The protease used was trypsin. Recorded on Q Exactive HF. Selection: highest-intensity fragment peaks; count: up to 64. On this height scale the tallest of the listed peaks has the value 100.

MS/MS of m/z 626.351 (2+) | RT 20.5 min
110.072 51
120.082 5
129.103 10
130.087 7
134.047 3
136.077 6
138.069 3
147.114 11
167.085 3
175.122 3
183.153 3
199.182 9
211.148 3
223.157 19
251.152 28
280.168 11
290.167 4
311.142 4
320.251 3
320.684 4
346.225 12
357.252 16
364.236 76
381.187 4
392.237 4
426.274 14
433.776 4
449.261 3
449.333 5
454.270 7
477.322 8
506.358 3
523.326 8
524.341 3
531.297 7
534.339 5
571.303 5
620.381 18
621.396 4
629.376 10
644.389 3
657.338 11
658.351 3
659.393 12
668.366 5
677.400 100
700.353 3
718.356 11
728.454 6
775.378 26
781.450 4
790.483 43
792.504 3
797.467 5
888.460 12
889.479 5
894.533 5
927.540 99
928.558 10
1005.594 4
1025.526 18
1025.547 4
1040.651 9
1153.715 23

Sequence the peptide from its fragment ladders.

Precursor m/z 626.351 at 2+ works out to 1250.687 Da neutral mass.

Stepping through the y ions from the C-terminus, beginning from water plus a proton (19.018):
y1 147.114: +128.096 = K
y3 357.252: +210.138 = a mass that would fit L/I + P
y? 718.356: +361.104 = a stretch that the mass alone does not identify
y? 775.378: +57.022 = G
y? 888.460: +113.082 = L/I
y? 1025.526: +137.066 = H
What remains between the final y ion and the whole peptide (MH+)? 226.17 = tentatively L/I + L/I

b series read N-terminus first; origin at a proton (1.007):
b? 364.236: +363.229 = a stretch that the mass alone does not identify
b? 477.322: +113.086 = L/I
b? 534.339: +57.017 = G
b? 728.454: +194.115 = tentatively P + P

Joining the ladders at b 728.454 and y 357.252: 167.00 = S(+79.97)

The steps fix [gap 226.17]HLG[gap 194.115]S(ph)[gap 210.138]K, where a mass stands for residues that they leave open. Mass does not tell L from I, so L stands for either.

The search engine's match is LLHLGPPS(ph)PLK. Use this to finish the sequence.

- LL: calculated 226.168, observed 226.17
- PP: calculated 194.106, observed 194.115
- PL: calculated 210.137, observed 210.138
Whole peptide: calculated 1250.679 Da, measured 1250.687.

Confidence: 99%
Fragment ions: 110.072 imm. H, 129.103 y1-H2O, 130.087 y1-NH3, 147.114 y1, 199.182 a2, 223.157 int. LH-CO, 251.152 int. LH, 346.225 b3-H2O, 357.252 y3, 364.236 b3, 426.274 y4-H3PO4, 477.322 b4, 523.326 y5-H3PO4, 534.339 b5, 620.381 y6-H3PO4, 677.400 y7-H3PO4, 700.353 y6-H2O, 718.356 y6, 728.454 b7, 775.378 y7, 790.483 y8-H3PO4, 797.467 b8-H3PO4, 888.460 y8, 894.533 b9-H3PO4, 927.540 y9-H3PO4, 1025.526 y9